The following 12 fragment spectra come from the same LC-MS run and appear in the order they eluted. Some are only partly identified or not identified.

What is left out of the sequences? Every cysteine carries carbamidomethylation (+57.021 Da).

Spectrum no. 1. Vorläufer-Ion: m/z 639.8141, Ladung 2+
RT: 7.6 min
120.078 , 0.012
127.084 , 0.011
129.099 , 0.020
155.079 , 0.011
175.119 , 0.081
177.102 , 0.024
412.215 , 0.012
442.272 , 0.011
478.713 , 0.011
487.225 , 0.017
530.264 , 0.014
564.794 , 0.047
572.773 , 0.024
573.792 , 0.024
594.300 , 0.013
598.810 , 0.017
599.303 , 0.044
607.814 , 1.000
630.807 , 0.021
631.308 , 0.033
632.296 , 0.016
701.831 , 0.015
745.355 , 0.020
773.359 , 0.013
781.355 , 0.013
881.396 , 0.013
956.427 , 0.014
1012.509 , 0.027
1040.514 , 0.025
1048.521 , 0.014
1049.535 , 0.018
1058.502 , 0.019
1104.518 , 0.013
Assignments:
| m/z | ion |
|---|---|
| 175.119 | y1+ |
| 530.264 | b4+ |
| 773.359 | b6+ |
| 1104.518 | b9+ |
| 1040.514 | b9-CH4SO+ |
| 745.355 | a6+ |
| 607.814 | p-CH4SO++ |
| 630.807 | p-H2O++ |
| 631.308 | p-NH3++ |
Peptide: LKHENEM(ox)ALR with a sodium ion in place of a proton (+21.982 Da) (unlocalised) (0.30) / none of these (0.70)

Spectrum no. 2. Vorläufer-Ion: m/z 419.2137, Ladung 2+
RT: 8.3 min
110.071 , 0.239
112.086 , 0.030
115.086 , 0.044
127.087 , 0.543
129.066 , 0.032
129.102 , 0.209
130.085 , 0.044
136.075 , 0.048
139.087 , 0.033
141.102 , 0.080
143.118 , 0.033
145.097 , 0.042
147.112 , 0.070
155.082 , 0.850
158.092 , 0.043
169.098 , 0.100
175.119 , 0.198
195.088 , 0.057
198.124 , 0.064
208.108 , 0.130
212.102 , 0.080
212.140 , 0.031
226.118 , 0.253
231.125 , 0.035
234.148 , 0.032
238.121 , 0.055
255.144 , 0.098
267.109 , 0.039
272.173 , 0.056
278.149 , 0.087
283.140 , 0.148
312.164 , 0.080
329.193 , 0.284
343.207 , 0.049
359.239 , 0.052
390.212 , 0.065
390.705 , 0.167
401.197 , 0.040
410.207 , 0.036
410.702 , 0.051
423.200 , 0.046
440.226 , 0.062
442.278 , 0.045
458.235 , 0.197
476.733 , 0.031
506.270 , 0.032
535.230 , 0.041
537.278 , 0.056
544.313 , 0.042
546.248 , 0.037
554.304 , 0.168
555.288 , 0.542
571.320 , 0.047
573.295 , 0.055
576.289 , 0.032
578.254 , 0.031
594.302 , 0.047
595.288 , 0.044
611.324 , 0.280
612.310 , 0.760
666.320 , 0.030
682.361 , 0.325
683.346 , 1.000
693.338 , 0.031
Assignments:
| m/z | ion |
|---|---|
| 175.119 | y1+ |
| 272.173 | y2+ |
| 329.193 | y3+ |
| 555.288 | y5+ |
| 278.149 | y5++ |
| 612.310 | y6+ |
| 683.346 | y7+ |
| 390.705 | y8++ |
| 155.082 | b2+ |
| 226.118 | b3+ |
| 283.140 | b4+ |
| 158.092 | y1-NH3+ |
| 255.144 | y2-NH3+ |
| 312.164 | y3-NH3+ |
| 595.288 | y6-NH3+ |
| 666.320 | y7-NH3+ |
| 208.108 | b3-H2O+ |
| 127.087 | a2+ |
| 198.124 | a3+ |
| 410.207 | p-H2O++ |
| 410.702 | p-NH3++ |
| 129.066 | internal AG |
| 141.102 | internal PA-CO |
| 169.098 | internal PA |
| 112.086 | Imm-R-NH3 |
Peptide: GPAGP(ox)P(ox)GPR (0.55) / GPAGPP(ox)GP(ox)R (0.10) / none of these (0.35)
The peaks do not settle the modification site.

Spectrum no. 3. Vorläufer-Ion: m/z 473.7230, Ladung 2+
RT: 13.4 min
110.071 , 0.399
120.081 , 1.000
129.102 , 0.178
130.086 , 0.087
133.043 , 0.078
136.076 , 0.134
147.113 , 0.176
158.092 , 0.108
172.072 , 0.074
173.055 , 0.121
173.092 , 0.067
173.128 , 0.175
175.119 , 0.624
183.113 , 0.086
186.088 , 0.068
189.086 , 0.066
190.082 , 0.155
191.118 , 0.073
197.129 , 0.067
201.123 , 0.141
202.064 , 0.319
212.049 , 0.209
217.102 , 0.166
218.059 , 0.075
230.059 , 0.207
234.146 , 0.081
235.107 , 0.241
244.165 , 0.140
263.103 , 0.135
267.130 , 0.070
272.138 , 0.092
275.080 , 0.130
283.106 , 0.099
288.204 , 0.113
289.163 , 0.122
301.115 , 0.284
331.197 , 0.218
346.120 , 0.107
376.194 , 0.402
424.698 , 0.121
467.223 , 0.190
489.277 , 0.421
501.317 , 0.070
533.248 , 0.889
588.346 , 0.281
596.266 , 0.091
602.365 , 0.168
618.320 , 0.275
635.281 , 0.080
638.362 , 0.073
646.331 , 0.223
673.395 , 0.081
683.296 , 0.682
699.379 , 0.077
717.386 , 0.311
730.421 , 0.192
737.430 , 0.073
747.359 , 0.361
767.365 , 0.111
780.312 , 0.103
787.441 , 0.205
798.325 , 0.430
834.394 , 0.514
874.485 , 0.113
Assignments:
| m/z | ion |
|---|---|
| 175.119 | y1+ |
| 533.248 | y4+ |
| 267.130 | y4++ |
| 646.331 | y5+ |
| 173.055 | b2+ |
| 301.115 | b3+ |
| 158.092 | y1-NH3+ |
| 283.106 | b3-H2O+ |
| 133.043 | Imm-C(cam) |
Peptide: N(deam)GQLPCTR (0.95)
Calculated mass: 945.4338 Da; Backbone bonds with an ion: 4 of 7; From protein: SPINK5 protein (SPINK5, A6QQG1); Residues whose order the peaks leave open: N1-G2, P5-T7

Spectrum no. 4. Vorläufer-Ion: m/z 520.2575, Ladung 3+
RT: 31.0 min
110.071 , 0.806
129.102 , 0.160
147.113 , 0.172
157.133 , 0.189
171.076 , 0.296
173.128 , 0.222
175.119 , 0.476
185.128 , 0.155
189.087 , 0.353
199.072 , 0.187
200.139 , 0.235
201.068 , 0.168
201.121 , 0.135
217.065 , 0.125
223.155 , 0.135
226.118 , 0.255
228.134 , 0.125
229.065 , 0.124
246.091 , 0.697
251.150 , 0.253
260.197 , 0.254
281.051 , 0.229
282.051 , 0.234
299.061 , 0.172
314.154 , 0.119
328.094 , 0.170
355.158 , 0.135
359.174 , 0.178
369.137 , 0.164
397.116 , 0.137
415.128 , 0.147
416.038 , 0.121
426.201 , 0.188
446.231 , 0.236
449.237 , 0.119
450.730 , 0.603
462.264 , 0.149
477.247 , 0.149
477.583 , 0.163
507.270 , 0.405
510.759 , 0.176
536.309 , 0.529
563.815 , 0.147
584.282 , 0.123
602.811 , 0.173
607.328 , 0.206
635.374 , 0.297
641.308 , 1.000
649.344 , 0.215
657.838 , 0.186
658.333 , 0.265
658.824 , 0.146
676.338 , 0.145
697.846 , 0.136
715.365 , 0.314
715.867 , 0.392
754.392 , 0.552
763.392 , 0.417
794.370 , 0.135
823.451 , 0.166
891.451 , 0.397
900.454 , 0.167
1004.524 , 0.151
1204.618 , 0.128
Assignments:
| m/z | ion |
|---|---|
| 175.119 | y1+ |
| 584.282 | y5+ |
| 641.308 | y6+ |
| 754.392 | y7+ |
| 891.451 | y8+ |
| 446.231 | y8++ |
| 1004.524 | y9+ |
| 1204.618 | y11+ |
| 602.811 | y11++ |
| 715.365 | y13++ |
| 477.247 | y13+++ |
| 355.158 | b3+ |
| 657.838 | y12-H2O++ |
| 658.333 | y12-NH3++ |
| 900.454 | b8-H2O+ |
| 450.730 | b8-H2O++ |
| 676.338 | internal PQEALH |
| 110.071 | Imm-H |
| 477.583 | y13+++ isotope |
| 715.867 | y13++ isotope |
Peptide: EPQEALHIGSAHNR (0.99)
Calculated mass: 1557.7648 Da; Backbone bonds with an ion: 8 of 13; From protein: PDZ and LIM domain protein 1 (PDLIM1, Q5E9E1); Residues whose order the peaks leave open: P2-Q3, E4-A5, S10-N13

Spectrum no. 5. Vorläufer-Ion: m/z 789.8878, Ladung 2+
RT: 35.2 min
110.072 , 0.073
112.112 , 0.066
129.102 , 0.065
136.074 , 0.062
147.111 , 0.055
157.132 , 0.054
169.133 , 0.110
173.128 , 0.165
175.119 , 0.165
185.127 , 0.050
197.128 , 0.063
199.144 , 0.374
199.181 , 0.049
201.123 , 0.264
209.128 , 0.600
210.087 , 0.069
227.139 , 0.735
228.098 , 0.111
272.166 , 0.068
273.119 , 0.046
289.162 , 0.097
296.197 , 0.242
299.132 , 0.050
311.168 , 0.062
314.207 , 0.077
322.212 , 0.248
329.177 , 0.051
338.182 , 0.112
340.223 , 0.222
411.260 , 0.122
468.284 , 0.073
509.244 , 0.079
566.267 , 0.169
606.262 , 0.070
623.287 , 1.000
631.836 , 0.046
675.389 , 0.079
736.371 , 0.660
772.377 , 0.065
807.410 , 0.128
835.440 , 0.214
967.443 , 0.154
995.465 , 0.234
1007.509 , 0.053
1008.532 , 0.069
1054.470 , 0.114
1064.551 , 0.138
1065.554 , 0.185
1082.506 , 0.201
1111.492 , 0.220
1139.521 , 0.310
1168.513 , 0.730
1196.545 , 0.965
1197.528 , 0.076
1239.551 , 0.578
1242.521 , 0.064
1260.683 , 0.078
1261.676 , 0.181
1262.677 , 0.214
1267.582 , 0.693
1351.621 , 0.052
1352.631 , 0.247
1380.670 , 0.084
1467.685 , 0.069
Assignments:
| m/z | ion |
|---|---|
| 175.119 | y1+ |
| 289.162 | y3+ |
| 509.244 | y5+ |
| 566.267 | y6+ |
| 623.287 | y7+ |
| 736.371 | y8+ |
| 807.410 | y9+ |
| 967.443 | y10+ |
| 1054.470 | y11+ |
| 1111.492 | y12+ |
| 1168.513 | y13+ |
| 1239.551 | y14+ |
| 1352.631 | y15+ |
| 227.139 | b2+ |
| 340.223 | b3+ |
| 411.260 | b4+ |
| 468.284 | b5+ |
| 606.262 | y7-NH3+ |
| 209.128 | b2-H2O+ |
| 322.212 | b3-H2O+ |
| 112.112 | a1+ |
| 199.144 | a2+ |
| 157.132 | internal IA-CO |
| 173.128 | internal SI-CO |
| 185.127 | internal IA |
| 201.123 | internal SI |
| 273.119 | internal AGGS |
| 136.074 | Imm-Y |
Peptide: (+26)-ISIAGGSCAIGGGYGGR (0.85) / none of these (0.15)
Calculated mass: 1577.7620 Da; Backbone bonds with an ion: 13 of 16; Residues whose order the peaks leave open: I1-S2, G13-Y14

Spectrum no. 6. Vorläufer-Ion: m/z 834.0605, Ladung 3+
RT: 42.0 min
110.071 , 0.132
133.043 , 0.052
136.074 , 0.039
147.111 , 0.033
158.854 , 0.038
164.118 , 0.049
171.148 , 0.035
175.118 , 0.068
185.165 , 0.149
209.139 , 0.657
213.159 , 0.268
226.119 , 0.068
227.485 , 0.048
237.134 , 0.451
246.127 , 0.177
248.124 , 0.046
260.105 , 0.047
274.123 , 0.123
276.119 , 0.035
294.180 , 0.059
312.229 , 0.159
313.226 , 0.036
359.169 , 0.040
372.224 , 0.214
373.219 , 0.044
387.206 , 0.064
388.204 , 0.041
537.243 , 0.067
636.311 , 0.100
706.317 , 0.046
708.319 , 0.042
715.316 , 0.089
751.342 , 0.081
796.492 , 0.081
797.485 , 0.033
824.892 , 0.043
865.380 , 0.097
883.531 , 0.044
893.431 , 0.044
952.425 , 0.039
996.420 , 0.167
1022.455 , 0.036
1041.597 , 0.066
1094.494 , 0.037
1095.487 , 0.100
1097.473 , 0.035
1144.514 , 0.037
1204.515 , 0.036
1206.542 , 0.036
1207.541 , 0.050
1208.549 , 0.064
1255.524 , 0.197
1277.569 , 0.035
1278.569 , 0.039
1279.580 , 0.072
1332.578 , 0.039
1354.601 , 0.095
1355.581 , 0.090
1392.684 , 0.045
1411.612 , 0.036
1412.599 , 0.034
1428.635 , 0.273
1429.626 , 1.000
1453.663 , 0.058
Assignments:
| m/z | ion |
|---|---|
| 147.111 | y1+ |
| 372.224 | y3+ |
| 796.492 | y7+ |
| 883.531 | y8+ |
| 1041.597 | y10+ |
| 133.043 | Imm-C(cam) |
| 136.074 | Imm-Y |
Peptide: VYCNMETGETCISASPLTIPQK as its M+1 isotope (0.50) / none of these (0.50)

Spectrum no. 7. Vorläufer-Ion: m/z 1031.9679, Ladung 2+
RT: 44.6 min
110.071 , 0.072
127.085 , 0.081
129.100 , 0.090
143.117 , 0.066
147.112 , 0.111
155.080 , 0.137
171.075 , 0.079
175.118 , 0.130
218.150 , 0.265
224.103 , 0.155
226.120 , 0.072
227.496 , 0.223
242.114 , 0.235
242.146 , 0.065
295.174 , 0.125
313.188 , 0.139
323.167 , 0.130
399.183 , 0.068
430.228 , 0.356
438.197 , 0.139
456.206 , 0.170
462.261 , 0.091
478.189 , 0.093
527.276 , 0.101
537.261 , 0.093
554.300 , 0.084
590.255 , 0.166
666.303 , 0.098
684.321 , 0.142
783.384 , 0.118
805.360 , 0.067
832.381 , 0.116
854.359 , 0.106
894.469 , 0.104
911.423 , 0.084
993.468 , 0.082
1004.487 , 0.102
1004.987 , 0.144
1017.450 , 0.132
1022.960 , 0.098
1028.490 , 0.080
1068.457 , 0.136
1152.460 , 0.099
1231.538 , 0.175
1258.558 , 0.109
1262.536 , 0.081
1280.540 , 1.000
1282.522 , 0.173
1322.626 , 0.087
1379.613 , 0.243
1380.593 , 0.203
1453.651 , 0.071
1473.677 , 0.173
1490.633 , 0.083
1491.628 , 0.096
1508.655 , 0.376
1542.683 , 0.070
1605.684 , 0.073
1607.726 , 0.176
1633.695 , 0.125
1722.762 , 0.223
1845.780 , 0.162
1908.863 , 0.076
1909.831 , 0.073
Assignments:
| m/z | ion |
|---|---|
| 147.112 | y1+ |
| 218.150 | y2+ |
| 430.228 | y4+ |
| 590.255 | y5+ |
| 832.381 | y7+ |
| 1280.540 | y11+ |
| 1379.613 | y12+ |
| 1508.655 | y13+ |
| 1607.726 | y14+ |
| 1722.762 | y15+ |
| 911.423 | y16++ |
| 1908.863 | y17+ |
| 155.080 | b2+ |
| 242.114 | b3+ |
| 456.206 | b5+ |
| 684.321 | b7+ |
| 783.384 | b8+ |
| 1017.450 | b10+ |
| 1231.538 | b12+ |
| 1473.677 | b14+ |
| 1633.695 | b15+ |
| 1845.780 | b17+ |
| 129.100 | y1-H2O+ |
| 1028.490 | y9-H2O+ |
| 1262.536 | y11-H2O+ |
| 1490.633 | y13-H2O+ |
| 1491.628 | y13-NH3+ |
| 224.103 | b3-H2O+ |
| 323.167 | b4-H2O+ |
| 438.197 | b5-H2O+ |
| 537.261 | b6-H2O+ |
| 666.303 | b7-H2O+ |
| 127.085 | a2+ |
| 1022.960 | p-H2O++ |
Peptide: GPSVDVEVPDVDLECPDAK + a sodium ion in place of a proton (+21.982 Da) (site open) (0.90)
From protein: AHNAK nucleoprotein (AHNAK, A0A3Q1NE82)

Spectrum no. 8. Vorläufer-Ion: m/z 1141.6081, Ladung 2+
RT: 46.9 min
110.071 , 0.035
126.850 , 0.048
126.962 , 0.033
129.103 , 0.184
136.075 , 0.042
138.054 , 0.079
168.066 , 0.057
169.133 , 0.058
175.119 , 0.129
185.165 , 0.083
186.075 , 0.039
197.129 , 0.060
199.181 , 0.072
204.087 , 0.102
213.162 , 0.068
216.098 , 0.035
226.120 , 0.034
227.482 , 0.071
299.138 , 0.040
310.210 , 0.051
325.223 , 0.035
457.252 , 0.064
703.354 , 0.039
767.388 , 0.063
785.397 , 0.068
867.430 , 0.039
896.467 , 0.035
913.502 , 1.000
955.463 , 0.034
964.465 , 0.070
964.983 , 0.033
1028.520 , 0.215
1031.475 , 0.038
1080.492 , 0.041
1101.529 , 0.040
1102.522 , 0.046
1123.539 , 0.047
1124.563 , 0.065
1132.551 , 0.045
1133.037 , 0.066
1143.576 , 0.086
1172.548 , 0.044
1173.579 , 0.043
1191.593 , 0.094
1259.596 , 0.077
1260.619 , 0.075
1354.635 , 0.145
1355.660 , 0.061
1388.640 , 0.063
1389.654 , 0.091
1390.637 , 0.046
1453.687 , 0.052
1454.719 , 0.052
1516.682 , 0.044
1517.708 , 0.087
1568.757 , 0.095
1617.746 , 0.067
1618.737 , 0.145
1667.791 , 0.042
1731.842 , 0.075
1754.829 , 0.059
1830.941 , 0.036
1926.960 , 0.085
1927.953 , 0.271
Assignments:
| m/z | ion |
|---|---|
| 175.119 | y1+ |
| 867.430 | y7+ |
| 1101.529 | y9+ |
| 1172.548 | y10+ |
| 1259.596 | y11+ |
| 1388.640 | y12+ |
| 1517.708 | y13+ |
| 1618.737 | y14+ |
| 1731.842 | y15+ |
| 1927.953 | y17+ |
| 964.465 | y17++ |
| 1028.520 | y18++ |
| 955.463 | y17-H2O++ |
| 199.181 | a2+ |
| 325.223 | internal KPV |
| 136.075 | Imm-Y |
| 1389.654 | y12+ isotope |
Peptide: IIKPVLTQ(deam)ESAAYIAEEYSR (0.65) / IIKPVLTQESAAYIAEEYSR as its M+1 isotope (0.25)
Either deamidation, or the instrument picked a heavier isotope.
From protein: DNA replication licensing factor MCM3 (MCM3, A4FUD9)

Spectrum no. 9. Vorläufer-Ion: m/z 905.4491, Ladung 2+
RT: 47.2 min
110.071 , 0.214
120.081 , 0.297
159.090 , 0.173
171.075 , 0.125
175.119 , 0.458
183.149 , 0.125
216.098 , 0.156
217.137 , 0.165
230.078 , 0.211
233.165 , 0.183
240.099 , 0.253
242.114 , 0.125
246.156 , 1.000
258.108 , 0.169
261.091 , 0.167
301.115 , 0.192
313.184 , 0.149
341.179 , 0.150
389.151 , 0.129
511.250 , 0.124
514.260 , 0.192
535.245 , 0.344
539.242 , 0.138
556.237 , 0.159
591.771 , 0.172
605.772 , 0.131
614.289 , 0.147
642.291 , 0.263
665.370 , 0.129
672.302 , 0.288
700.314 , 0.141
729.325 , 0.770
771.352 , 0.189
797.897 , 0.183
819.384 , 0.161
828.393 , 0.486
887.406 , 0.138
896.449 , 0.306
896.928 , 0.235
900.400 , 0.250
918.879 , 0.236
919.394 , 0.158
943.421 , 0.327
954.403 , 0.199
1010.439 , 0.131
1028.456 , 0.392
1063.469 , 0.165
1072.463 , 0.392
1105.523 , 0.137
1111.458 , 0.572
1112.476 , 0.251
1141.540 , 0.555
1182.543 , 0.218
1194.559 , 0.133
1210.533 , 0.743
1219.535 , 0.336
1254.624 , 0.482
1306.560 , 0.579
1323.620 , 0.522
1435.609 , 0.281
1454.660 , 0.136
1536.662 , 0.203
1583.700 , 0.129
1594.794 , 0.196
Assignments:
| m/z | ion |
|---|---|
| 175.119 | y1+ |
| 246.156 | y2+ |
| 514.260 | y4+ |
| 700.314 | y6+ |
| 771.352 | y7+ |
| 900.400 | y8+ |
| 1028.456 | y9+ |
| 1141.540 | y10+ |
| 1254.624 | y11+ |
| 1594.794 | y15+ |
| 797.897 | y15++ |
| 216.098 | b2+ |
| 1010.439 | y9-H2O+ |
| 539.242 | b6-NH3+ |
| 896.449 | p-H2O++ |
| 896.928 | p-NH3++ |
| 242.114 | internal PSG |
| 258.108 | internal AAD |
| 341.179 | internal PSGV |
| 389.151 | internal AADM |
| 110.071 | Imm-H |
Peptide: QSPSGVILQEAADMHAR (0.99)
Calculated mass: 1808.8839 Da; Backbone bonds with an ion: 10 of 16; From protein: Desmoplakin (DSP, E1BKT9); Residues whose order the peaks leave open: Q1-S2, P3-V6, A12-D13, M14-H15

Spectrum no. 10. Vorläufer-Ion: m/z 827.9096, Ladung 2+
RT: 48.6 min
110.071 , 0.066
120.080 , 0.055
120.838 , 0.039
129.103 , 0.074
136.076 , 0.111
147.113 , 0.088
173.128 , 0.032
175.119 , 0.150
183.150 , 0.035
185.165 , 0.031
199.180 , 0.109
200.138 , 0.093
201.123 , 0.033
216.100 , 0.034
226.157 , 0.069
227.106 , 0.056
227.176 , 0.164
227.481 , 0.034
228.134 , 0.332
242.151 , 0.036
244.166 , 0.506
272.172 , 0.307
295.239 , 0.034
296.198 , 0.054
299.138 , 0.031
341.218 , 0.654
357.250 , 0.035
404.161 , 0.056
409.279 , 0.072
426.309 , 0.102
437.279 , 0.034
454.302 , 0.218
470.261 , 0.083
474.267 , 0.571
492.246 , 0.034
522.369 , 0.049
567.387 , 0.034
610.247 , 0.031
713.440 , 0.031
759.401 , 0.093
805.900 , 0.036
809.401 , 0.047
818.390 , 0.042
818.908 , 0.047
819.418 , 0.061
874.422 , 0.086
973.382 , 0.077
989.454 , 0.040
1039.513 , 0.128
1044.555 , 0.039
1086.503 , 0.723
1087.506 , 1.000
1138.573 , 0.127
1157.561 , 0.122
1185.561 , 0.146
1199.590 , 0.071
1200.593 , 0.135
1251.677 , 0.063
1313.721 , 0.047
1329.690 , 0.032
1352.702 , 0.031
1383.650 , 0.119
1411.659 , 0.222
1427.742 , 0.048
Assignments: none made
Peptide: none found

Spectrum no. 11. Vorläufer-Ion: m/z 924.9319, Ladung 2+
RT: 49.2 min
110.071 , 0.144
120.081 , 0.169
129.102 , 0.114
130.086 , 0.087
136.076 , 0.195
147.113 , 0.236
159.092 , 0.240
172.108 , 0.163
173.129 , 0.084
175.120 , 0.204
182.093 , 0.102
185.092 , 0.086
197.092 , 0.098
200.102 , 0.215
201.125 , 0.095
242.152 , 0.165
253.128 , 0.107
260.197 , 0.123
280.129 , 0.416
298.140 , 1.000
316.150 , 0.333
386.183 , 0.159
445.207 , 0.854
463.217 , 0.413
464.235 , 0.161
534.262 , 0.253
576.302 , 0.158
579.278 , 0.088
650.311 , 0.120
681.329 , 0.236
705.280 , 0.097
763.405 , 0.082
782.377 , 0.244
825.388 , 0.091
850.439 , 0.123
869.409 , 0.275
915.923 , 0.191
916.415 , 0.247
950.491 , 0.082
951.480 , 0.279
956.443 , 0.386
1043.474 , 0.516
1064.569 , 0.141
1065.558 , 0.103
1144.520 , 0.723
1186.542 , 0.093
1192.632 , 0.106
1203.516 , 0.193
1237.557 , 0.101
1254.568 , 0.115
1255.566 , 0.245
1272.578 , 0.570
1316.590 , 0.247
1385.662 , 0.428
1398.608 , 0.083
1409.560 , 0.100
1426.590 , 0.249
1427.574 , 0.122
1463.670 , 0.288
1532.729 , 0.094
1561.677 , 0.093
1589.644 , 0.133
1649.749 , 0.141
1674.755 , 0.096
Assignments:
| m/z | ion |
|---|---|
| 147.113 | y1+ |
| 260.197 | y2+ |
| 1203.516 | y9+ |
| 1316.590 | y10+ |
| 1463.670 | y11+ |
| 1649.749 | y12+ |
| 200.102 | b2+ |
| 386.183 | b3+ |
| 1426.590 | b11+ |
| 1589.644 | b12+ |
| 129.102 | y1-H2O+ |
| 130.086 | y1-NH3+ |
| 182.093 | b2-H2O+ |
| 1409.560 | b11-NH3+ |
| 172.108 | a2+ |
| 915.923 | p-H2O++ |
| 916.415 | p-NH3++ |
| 120.081 | Imm-F |
| 136.076 | Imm-Y |
| 159.092 | Imm-W |
Peptide: QAWFIENEEQEYIK and a sodium ion in place of a proton (+21.982 Da), position not fixed by the fragments (0.90)

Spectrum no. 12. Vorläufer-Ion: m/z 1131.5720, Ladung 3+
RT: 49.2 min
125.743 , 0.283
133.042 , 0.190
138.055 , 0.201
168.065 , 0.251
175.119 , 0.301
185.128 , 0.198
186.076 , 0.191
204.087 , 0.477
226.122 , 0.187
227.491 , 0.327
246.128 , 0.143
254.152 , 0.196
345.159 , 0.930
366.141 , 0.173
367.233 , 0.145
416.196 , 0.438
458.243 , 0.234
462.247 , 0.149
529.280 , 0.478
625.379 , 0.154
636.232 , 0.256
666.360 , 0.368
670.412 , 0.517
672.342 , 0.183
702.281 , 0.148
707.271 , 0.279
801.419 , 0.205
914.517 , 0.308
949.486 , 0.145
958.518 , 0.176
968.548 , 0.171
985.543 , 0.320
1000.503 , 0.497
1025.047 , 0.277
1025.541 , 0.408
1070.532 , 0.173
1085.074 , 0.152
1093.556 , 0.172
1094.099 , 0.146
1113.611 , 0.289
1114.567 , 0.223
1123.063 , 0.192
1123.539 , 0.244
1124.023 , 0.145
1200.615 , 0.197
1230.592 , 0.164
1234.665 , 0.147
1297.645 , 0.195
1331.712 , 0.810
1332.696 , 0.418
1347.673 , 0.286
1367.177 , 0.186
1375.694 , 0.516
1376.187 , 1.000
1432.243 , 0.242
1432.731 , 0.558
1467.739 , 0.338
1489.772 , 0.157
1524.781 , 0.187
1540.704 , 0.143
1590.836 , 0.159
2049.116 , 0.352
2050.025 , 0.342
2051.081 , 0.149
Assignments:
| m/z | ion |
|---|---|
| 175.119 | y1+ |
| 625.379 | y5+ |
| 968.548 | y8+ |
| 1234.665 | y10+ |
| 1331.712 | y11+ |
| 666.360 | y11++ |
| 1489.772 | y13+ |
| 1590.836 | y14+ |
| 2049.116 | y18+ |
| 1025.047 | y18++ |
| 1093.556 | y19++ |
| 1347.673 | y23++ |
| 1376.187 | y24++ |
| 1432.731 | y25++ |
| 1524.781 | y27++ |
| 185.128 | b2+ |
| 345.159 | b3+ |
| 458.243 | b4+ |
| 529.280 | b5+ |
| 1085.074 | y19-NH3++ |
| 1367.177 | y24-H2O++ |
| 416.196 | internal ACLA |
| 133.042 | Imm-C(cam) |
| 1025.541 | y18++ isotope |
Peptide: IACLALGTN(deam)EYHPFTLTSAPHEETLSLHIR (0.65) / IACLALGTNEYHPFTLTSAPHEETLSLHIR as its M+1 isotope (0.15) / none of these (0.20)
Either deamidation, or the instrument picked a heavier isotope.

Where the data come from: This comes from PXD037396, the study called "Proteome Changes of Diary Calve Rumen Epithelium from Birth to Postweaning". The biological source of the sample is Bos taurus. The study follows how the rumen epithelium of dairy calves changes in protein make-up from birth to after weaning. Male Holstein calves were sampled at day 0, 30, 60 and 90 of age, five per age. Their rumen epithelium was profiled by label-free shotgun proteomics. Sample details: strain: Holstein; material: rumen epithelium. For digestion, trypsin was used. Setup: Q Exactive HF, HCD.